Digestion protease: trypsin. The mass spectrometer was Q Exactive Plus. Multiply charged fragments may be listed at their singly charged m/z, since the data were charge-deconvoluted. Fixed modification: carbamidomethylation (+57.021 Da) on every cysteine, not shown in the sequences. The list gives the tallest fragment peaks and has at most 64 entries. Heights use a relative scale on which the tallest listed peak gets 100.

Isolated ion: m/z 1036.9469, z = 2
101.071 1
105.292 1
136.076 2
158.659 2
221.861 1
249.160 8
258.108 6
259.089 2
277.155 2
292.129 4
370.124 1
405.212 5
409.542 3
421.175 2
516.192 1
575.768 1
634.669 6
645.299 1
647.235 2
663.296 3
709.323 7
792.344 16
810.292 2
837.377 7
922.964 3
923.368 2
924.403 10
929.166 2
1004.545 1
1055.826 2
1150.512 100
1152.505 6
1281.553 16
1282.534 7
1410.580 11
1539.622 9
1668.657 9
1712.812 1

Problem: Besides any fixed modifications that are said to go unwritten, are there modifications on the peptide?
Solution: No modifications to list.

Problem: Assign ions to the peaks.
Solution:
ion	m/z
imm. Q	101.071
imm. Y	136.076
a2	249.160
int QE	258.108
int EE	259.089
b2	277.155
int YQ	292.129
b3	405.212
int QEEE	516.192
y11++	575.768
b5-H2O	645.299
b5	663.296
y6	709.323
b6	792.344
y8	837.377
b7	923.368
y9	924.403
y11	1150.512
y12	1281.553
y13	1410.580
y14	1539.622
y15	1668.657

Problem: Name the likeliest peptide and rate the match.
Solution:
1. IYQEEEMPESGAGSEFNR | secure, 99%

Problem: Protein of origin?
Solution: General transcription factor IIF subunit 1 (GTF2F1, P35269), residues 56 to 73.

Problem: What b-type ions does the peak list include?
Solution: b2, b3, b5, b6 and b7.